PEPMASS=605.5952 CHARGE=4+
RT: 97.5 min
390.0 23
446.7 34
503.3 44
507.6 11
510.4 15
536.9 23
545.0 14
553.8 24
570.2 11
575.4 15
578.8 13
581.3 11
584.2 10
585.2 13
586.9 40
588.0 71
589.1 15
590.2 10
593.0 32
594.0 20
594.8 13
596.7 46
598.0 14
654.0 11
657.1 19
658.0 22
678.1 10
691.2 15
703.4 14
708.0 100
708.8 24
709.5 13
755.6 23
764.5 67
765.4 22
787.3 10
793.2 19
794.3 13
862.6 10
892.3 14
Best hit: [Carbamidomethyl]-VHAELADVLTEAVVDSILAIRK (confidence 20%) or VH[Carbamidomethyl]AELADVLTEAVVDSILAIRK (confidence 10%)
Peak labels (top candidate): 593.0: y11^2, 708.0: y13^2, 764.5: y14^2, 793.2: b7, 892.3: b8, 446.7: b8^2, 503.3: b9^2, 553.8: b10^2, 654.0: b12^2, 703.4: b13^2, 794.3: b7 13C

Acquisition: Digested with trypsin. Frag. method: CID. Fragment m/z values are accurate only to about 0.5.